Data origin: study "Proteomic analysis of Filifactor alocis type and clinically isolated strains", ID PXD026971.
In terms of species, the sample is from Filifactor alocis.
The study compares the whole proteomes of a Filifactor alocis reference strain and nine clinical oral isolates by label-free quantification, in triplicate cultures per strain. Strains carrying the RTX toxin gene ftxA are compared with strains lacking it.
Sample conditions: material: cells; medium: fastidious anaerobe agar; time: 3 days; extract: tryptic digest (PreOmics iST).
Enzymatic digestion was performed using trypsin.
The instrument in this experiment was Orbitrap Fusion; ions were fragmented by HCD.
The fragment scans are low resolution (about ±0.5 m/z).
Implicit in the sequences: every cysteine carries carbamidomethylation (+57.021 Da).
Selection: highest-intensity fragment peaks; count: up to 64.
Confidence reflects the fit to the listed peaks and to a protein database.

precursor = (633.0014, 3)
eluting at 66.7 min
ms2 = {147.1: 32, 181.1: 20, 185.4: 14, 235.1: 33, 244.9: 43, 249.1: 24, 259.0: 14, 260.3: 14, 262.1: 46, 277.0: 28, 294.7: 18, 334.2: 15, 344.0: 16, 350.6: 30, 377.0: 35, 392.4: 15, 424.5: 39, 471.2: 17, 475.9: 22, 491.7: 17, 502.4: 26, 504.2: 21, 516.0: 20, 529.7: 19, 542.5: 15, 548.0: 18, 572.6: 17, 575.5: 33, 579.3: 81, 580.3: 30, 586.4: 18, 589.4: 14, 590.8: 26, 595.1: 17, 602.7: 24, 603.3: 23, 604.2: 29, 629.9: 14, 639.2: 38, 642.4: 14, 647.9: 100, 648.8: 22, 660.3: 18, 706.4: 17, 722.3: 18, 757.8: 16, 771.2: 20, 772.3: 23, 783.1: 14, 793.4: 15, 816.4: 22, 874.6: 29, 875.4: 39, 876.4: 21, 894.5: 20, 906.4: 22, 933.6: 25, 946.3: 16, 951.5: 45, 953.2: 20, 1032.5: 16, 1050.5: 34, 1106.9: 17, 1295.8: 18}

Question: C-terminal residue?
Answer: Lysine, K.

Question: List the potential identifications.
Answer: NM[+15.9949]IEVPM[+15.9949]VGTTIPHVVK
Chance of being right: 0.99
Alternatives: nothing close

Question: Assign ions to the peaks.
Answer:
ion	m/z
y1	147.1
y5	579.3
y7	793.4
y8	894.5
y9	951.5
y10	1050.5
y12^2	647.9
b2	262.1
b4	504.2
b5	603.3
b8	946.3
b9^2	502.4
b12^2	660.3
y5 isotope	580.3

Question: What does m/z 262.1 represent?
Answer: m/z 262.1 represents b2, namely the first 2 residues (NM), charge 1+.